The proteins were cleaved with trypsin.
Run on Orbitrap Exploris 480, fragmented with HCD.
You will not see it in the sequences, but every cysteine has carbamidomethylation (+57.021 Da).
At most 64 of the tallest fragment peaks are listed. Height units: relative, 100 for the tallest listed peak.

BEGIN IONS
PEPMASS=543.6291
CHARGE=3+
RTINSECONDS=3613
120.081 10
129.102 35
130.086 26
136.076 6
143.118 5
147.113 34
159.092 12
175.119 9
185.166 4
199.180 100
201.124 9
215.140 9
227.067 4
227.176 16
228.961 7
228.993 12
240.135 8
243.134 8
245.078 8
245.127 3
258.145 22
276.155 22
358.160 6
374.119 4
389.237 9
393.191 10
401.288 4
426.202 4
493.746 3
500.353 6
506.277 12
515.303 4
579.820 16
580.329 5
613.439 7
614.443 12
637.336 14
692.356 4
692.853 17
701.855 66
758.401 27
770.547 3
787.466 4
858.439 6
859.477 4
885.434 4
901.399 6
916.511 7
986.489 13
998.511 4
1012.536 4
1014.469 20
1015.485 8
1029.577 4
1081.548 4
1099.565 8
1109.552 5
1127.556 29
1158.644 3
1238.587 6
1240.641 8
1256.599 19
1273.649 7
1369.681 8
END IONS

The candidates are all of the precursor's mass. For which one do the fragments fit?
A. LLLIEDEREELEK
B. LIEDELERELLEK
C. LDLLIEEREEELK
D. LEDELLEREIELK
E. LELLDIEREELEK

Option B.

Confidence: 99%
Peak identities:
m/z 129.102: y(1)-H2O
m/z 130.086: y(1)-NH3
m/z 147.113: y(1)
m/z 199.180: a(2)
m/z 215.140: IE-CO internal
m/z 227.067: ED-H2O internal
m/z 227.176: b(2)
m/z 243.134: IE internal
m/z 245.078: ED internal
m/z 258.145: y(2)-H2O
m/z 276.155: y(2)
m/z 358.160: IED internal
m/z 374.119: EDE internal
m/z 389.237: y(3)
m/z 515.303: y(8)^2+
m/z 579.820: y(9)^2+
m/z 637.336: y(10)^2+
m/z 692.853: y(11)-H2O^2+
m/z 701.855: y(11)^2+
m/z 758.401: y(12)^2+
m/z 787.466: y(6)
m/z 916.511: y(7)
m/z 998.511: b(8)
m/z 1099.565: a(9)
m/z 1109.552: b(9)-H2O
m/z 1127.556: b(9)
m/z 1158.644: y(9)
m/z 1240.641: b(10)
m/z 1273.649: y(10)